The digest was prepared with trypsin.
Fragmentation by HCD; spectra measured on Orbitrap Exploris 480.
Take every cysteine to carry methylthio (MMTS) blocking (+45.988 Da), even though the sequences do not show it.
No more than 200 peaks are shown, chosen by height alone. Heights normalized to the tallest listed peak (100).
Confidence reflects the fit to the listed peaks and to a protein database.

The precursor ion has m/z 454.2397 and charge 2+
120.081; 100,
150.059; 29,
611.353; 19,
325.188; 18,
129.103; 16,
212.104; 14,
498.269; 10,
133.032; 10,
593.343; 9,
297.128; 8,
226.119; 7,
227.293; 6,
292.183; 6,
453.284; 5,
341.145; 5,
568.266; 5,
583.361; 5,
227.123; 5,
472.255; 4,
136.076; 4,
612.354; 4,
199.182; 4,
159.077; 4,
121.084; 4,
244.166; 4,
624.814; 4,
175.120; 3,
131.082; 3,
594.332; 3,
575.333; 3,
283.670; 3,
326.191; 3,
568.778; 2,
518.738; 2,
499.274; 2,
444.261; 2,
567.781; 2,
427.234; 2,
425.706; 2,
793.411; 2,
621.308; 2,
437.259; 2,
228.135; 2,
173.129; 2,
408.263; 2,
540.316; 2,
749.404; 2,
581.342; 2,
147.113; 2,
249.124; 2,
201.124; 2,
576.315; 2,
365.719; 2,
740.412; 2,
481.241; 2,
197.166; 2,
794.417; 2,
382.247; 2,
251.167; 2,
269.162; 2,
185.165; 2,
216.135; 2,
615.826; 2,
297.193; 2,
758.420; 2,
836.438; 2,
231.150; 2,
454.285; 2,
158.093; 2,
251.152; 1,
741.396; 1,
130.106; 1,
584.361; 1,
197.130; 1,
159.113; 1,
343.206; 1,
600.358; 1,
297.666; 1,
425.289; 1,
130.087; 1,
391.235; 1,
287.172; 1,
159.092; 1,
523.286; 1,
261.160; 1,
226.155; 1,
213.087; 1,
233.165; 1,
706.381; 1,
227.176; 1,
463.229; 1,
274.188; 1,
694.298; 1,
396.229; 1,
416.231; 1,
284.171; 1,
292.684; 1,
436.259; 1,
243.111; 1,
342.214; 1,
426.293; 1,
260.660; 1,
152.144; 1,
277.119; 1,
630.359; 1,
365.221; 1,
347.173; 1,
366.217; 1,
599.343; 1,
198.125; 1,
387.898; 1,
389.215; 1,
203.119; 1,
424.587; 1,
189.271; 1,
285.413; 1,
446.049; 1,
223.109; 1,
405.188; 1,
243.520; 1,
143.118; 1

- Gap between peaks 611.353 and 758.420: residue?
  A difference of 147.067 is observed; it matches phenylalanine (F), residue mass 147.068.

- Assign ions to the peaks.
  y1+ +M	150.059
y2+ +F	297.128
y5+ +PNL	621.308
y6+ +K	749.404
y7+ +S	836.438
b2+ +AS	159.077
b3+ +K	287.172
b5+ +PN	498.269
b6+ +L	611.353
b7+ +F	758.420
b3-H2O+	269.162
b5-NH3+	481.241
b6-H2O+	593.343
b6-NH3+	594.332
b6-NH3++	297.666
b7-H2O+	740.412
b7-NH3+	741.396
a2+	131.082
a6+	583.361
internal-SK-H2O	198.125
internal-PN	212.104
internal-SK	216.135
internal-KP	226.155
internal-NL	228.135
internal-LF-CO	233.165
internal-LF	261.160
internal-PNL	325.188
internal-SKPN	427.234
internal-KPNL	453.284
internal-PNLF	472.255
F immonium	120.081
F immonium iso1	121.084
internal-PNL iso1	326.191
internal-KPNL iso1	454.285
b5+ iso1	499.274
a6+ iso1	584.361
b6+ iso1	612.354

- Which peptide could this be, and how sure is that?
  ASKPNLFM - very strong

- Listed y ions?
  y1, y2, y5, y6 and y7.